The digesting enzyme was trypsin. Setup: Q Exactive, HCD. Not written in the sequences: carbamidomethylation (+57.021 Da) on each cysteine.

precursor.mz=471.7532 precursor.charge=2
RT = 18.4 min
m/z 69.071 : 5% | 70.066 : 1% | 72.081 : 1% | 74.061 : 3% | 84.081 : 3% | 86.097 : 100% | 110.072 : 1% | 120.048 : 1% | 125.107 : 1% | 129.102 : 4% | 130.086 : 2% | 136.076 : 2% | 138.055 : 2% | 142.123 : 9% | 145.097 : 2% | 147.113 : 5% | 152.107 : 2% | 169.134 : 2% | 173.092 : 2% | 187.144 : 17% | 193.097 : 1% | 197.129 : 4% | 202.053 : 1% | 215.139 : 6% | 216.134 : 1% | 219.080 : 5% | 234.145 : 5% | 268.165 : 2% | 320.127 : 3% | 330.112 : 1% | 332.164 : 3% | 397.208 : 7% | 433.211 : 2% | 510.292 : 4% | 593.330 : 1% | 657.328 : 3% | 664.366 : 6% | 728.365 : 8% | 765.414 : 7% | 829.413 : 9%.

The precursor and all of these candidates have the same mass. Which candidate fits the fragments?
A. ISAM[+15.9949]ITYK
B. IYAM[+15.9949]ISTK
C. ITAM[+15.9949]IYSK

C, that is, ITAM[+15.9949]IYSK. Ion types: b and y; matched: 2 for A, 2 for B and 9 for C.

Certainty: 99%
What each peak is:
m/z 74.061: imm. T
m/z 84.081: imm. K-NH3
m/z 86.097: imm. L/I
m/z 129.102: y1-H2O
m/z 130.086: y1-NH3
m/z 136.076: imm. Y
m/z 145.097: TA-CO internal
m/z 147.113: y1
m/z 173.092: TA internal
m/z 187.144: a2
m/z 197.129: b2-H2O
m/z 215.139: b2
m/z 216.134: y2-H2O
m/z 219.080: AM[+15.9949] internal
m/z 234.145: y2
m/z 268.165: b3-H2O
m/z 320.127: TAM[+15.9949] internal
m/z 332.164: AM[+15.9949]I internal
m/z 397.208: y3
m/z 433.211: b4
m/z 510.292: y4
m/z 593.330: y5-CH4SO
m/z 657.328: y5
m/z 664.366: y6-CH4SO
m/z 728.365: y6
m/z 765.414: y7-CH4SO
m/z 829.413: y7